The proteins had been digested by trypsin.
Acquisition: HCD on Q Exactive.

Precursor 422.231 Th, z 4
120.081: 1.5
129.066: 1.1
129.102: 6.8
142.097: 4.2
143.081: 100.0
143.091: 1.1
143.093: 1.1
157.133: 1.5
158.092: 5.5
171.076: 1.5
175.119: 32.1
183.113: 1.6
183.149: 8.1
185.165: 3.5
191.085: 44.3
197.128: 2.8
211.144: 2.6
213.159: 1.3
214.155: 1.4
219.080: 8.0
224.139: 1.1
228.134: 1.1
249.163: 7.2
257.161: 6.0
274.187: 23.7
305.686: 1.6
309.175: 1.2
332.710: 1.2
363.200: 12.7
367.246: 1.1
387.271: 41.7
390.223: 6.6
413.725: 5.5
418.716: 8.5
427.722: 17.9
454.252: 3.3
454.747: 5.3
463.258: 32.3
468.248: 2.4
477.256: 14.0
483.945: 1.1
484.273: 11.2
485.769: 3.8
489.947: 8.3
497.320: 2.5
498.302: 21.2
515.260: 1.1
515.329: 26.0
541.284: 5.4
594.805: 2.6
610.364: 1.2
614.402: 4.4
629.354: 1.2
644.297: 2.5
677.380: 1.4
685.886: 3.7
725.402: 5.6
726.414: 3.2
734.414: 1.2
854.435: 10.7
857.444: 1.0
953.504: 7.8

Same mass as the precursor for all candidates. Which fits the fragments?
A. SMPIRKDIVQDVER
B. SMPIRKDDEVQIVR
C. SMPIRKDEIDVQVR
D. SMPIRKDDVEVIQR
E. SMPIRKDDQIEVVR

SMPIRKDDEVQIVR, listed as B. Matched b and y ion counts: 7 for A, 10 for B, 7 for C, 7 for D and 7 for E.

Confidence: 99%
Identified fragments: y1-NH3 158.092, y1 175.119, internal PI-CO 183.149, internal IV-CO 185.165, a2 191.085, internal PI 211.144, internal IV 213.159, b2 219.080, internal VQ 228.134, y2-NH3 257.161, y2 274.187, internal PIR 367.246, y3 387.271, y12+++ 489.947, y4-H2O 497.320, y4-NH3 498.302, internal RKDD 515.260, y4 515.329, internal PIRKD 610.364, y5 614.402, y10++ 629.354, y11-NH3++ 677.380, y11++ 685.886, y6-NH3 726.414, y12++ 734.414